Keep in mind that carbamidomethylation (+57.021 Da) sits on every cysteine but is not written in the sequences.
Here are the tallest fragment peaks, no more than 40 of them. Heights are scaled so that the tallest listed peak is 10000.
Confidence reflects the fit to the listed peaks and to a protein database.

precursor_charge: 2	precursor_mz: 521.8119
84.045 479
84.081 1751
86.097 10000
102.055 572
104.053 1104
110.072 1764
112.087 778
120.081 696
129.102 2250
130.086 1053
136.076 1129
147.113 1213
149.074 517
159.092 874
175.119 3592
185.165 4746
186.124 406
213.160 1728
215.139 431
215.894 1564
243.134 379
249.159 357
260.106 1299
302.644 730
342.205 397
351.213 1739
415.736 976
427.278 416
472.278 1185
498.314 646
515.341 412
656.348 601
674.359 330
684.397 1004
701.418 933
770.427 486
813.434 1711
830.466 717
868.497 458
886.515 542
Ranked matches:
1. VIEWALRR - 0.99
Elemental formula: C48H79N15O11 | Monoisotopic mass: 1041.6083 Da | Precursor error: +0.9 ppm | Cleavages seen: 5 of 7 | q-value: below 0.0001 | Observed mass: 1041.609 Da | Stretches of unproven order: A5-R7
Peak assignments:
84.045  immonium E-H2O
86.097  immonium L/I
102.055  immonium E
112.087  immonium R-NH3
159.092  immonium W
175.119  y_1
185.165  a_2
213.160  b_2
215.139  int(IE-CO)
243.134  int(IE)
342.205  b_3
351.213  y_5++
415.736  y_6++
427.278  y_3-NH3
472.278  y_7++
498.314  y_4-NH3
515.341  y_4
684.397  y_5-NH3
701.418  y_5
813.434  y_6-NH3
830.466  y_6
868.497  b_7

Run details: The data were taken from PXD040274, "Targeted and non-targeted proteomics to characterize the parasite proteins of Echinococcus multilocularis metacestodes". The sample was obtained from Echinococcus multilocularis. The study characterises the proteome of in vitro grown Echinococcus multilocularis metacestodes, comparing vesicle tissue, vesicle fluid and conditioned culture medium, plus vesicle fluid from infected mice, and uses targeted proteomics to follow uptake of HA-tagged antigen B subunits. Experimental condition: material: metacestode vesicle tissue; method: nanoLC C18, Q Exactive, data-dependent label-free. Proteolysis: trypsin. Peptide fragmentation: HCD.